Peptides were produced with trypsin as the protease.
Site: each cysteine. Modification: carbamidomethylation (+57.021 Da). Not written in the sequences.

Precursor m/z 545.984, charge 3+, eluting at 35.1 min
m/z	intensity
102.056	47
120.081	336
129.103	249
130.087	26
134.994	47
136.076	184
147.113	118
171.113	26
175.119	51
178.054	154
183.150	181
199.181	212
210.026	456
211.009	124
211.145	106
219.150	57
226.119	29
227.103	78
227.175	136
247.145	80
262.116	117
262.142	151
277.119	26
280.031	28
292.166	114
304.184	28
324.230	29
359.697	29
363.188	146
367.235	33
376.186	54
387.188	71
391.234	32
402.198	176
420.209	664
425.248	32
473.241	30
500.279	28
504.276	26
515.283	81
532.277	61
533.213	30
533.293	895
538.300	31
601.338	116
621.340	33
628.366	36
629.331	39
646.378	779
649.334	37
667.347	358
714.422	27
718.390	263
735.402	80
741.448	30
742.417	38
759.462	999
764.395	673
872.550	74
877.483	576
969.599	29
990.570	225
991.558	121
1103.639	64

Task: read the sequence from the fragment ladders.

The precursor at m/z 545.984 with charge 3+ has a neutral mass of 1634.930 Da.

For the y series, read from the C-terminus and start from water plus a proton (19.018):
y1 147.113: +128.095 = K
y2 262.142: +115.029 = D
y3 363.188: +101.046 = T
y4 420.209: +57.021 = G
y5 533.293: +113.084 = L/I
y6 646.378: +113.085 = L/I
y7 759.462: +113.084 = L/I
y8 872.550: +113.088 = L/I
y9 969.599: +97.049 = P
Subtracting the last y ion from MH+: 666.34 = a stretch that the mass alone does not identify

b ladder from the N-terminus, baseline proton = 1.007:
b2 292.166: +291.159 = a gap consistent with K + Y
b3 391.234: +99.068 = V
b4 538.300: +147.066 = F
b5 667.347: +129.047 = E
b6 764.395: +97.048 = P
b7 877.483: +113.088 = L/I
b8 990.570: +113.087 = L/I

What the steps support is [291.159 Da]VFEPLLLLGTDK; they leave the rest open. Mass does not tell L from I, so L stands for either.

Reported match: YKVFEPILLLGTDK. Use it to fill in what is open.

YK accounts for the 291.159 gap (calc. 291.158).
Calculated mass 1634.928 Da; observed 1634.930 Da.

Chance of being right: 0.99
Fragment annotation:
Imm-E	102.06
Imm-F	120.08
y1-H2O	129.10
y1-NH3	130.09
Imm-Y	136.08
y1	147.11
int. LG	171.11
int. PI-CO	183.15
int. IL-CO	199.18
int. PI	211.15
int. VF-CO	219.15
int. EP	227.10
int. IL	227.18
int. VF	247.15
y2	262.14
int. FE	277.12
b2	292.17
int. PIL	324.23
y3	363.19
int. VFE	376.19
int. LGTD	387.19
b3	391.23
y4-H2O	402.20
y4	420.21
int. VFEP	473.24
y5-H2O	515.28
y5	533.29
b4	538.30
y6-H2O	628.37
y6	646.38
b5-H2O	649.33
b5	667.35
y7-H2O	741.45
y7	759.46
b6	764.40
y8	872.55
b7	877.48
y9	969.60
b8	990.57